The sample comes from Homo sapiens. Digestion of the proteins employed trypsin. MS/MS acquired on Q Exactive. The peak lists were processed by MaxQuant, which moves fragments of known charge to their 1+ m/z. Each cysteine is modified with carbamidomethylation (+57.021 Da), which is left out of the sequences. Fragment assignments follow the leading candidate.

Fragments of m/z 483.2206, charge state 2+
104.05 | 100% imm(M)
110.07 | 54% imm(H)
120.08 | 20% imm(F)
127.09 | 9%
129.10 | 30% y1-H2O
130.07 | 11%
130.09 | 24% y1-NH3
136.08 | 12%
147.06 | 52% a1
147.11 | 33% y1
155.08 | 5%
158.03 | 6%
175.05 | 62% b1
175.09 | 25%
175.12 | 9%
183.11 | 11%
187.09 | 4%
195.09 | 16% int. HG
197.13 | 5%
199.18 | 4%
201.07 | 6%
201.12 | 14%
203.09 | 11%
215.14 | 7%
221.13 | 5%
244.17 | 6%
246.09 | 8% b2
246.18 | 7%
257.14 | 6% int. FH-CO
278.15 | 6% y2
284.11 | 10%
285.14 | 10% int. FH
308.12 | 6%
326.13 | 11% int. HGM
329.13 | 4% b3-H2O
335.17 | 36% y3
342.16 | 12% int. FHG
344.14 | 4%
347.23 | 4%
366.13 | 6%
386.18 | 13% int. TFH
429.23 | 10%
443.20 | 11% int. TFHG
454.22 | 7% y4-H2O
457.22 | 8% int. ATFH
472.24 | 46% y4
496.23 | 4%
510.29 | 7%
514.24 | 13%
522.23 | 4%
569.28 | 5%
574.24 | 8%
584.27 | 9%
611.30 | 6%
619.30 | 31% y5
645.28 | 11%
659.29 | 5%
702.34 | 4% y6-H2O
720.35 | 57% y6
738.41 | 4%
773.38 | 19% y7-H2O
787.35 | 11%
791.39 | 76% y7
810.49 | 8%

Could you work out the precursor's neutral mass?
It is 964.427 Da, since (m/z − 1.00728) × 2 gives that value.

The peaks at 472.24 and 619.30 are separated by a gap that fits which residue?
Gap 147.06: phenylalanine (F), residue mass 147.07.

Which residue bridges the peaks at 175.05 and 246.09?
Gap: 71.04 | Match: alanine (A) | Residue mass: 71.04

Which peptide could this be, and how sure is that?
(carb)-MATFHGMK
ID confidence: very likely

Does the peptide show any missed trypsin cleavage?
Zero.

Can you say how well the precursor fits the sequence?
The calculated m/z equals 483.2202; accordingly, the error equals +0.8 ppm.

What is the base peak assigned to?
Ion imm(M) is the peak at m/z 104.05: the immonium ion of methionine.

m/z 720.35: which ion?
The peak at m/z 720.35 is assigned to y6, which represents the last 6 residues (TFHGMK), charge 1+.